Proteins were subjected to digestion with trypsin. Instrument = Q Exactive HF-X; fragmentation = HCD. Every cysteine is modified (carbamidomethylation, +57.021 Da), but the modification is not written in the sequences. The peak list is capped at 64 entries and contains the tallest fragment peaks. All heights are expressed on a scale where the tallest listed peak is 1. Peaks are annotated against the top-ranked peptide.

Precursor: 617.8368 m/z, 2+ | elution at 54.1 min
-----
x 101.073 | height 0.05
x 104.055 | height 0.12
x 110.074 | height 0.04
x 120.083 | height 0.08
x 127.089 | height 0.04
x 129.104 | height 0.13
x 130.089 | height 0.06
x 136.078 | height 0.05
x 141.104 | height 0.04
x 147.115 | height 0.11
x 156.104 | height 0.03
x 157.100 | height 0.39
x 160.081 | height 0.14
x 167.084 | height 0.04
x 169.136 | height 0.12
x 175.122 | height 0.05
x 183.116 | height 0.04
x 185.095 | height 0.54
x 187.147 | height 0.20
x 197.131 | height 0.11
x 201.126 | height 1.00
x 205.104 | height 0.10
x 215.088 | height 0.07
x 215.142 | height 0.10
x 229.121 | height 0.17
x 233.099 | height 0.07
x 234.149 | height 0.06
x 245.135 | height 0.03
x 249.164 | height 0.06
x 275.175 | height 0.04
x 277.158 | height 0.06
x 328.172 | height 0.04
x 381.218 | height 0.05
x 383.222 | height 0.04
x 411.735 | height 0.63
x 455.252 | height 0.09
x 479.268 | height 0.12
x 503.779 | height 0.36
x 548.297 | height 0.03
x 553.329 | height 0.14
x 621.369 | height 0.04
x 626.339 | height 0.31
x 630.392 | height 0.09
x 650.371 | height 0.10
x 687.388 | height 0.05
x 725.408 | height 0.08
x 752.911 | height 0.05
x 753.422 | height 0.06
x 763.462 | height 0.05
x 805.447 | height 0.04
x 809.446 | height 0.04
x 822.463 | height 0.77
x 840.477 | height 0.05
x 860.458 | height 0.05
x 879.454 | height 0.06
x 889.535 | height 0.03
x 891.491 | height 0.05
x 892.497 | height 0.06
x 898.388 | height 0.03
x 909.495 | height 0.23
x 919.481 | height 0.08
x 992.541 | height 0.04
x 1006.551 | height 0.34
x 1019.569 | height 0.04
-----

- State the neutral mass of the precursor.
  1233.659 Da, calculated as (m/z − 1.00728) × 2.

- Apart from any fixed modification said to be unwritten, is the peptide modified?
  None.

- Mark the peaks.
  147.115 y1 +K, 275.175 y2 +Q, 479.268 y4 +GF, 626.339 y5 +F, 725.408 y6 +V, 822.463 y7 +P, 411.735 y7^2+, 909.495 y8 +S, 455.252 y8^2+, 1006.551 y9 +P, 503.779 y9^2+, 229.121 b2 +DI, 129.104 y1-18, 130.089 y1-17, 891.491 y8-18, 201.126 a2, 157.100 PS-28 internal, 167.084 PS-18 internal, 169.136 PV-28 internal, 185.095 PS internal, 197.131 PV internal, 381.218 PSPV internal, 548.297 PVFGF internal, 101.073 immonium Q, 120.083 immonium F, 892.497 y8-18 isotope

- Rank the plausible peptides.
    DIPSPVFGFQK (99%)

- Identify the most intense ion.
  The m/z 201.126 peak is a2, meaning the first 2 residues (DI), charge 1+, minus CO.